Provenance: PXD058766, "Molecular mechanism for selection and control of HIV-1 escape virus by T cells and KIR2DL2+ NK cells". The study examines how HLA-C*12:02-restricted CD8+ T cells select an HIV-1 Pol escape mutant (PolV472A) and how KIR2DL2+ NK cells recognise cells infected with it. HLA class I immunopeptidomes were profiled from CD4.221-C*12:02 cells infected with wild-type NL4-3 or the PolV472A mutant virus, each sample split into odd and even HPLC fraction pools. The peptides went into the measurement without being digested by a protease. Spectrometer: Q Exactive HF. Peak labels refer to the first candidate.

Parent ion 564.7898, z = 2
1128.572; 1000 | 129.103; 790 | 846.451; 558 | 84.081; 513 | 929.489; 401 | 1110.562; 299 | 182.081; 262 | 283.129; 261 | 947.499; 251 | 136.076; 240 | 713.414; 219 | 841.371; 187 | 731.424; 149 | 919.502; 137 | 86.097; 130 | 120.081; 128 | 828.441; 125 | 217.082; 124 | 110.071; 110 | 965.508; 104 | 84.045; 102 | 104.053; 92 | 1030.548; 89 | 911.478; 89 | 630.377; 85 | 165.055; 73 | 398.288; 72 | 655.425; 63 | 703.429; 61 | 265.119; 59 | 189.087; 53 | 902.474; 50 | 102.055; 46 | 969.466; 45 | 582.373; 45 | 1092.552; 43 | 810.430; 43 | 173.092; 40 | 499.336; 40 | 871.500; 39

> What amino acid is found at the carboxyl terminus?
The residue is tyrosine (Y).

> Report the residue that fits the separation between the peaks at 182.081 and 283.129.
Subtraction gives 101.048, which matches the residue mass of threonine (T) (101.048).

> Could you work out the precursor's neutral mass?
(m/z − 1.00728) × 2 = 1127.565 Da.

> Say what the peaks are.
y1 +Y 182.081, y2 +T 283.129, b3 +RLK 398.288, b4 +T 499.336, b5 +M 630.377, b6 +T 731.424, b7 +D 846.451, b8 +T 947.499, y2-18 265.119, y7-18 841.371, b6-18 713.414, b7-18 828.441, b8-18 929.489, a6 703.429, a8 919.502, prec 1128.572, int TD-28 189.087, int TD 217.082, imm(K-17) 84.081, imm(L/I) 86.097, imm(M) 104.053, imm(Y) 136.076

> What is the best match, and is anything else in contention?
RLKTMTDTY - 0.99

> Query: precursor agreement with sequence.
Calc. m/z 564.7895, error +0.5 ppm.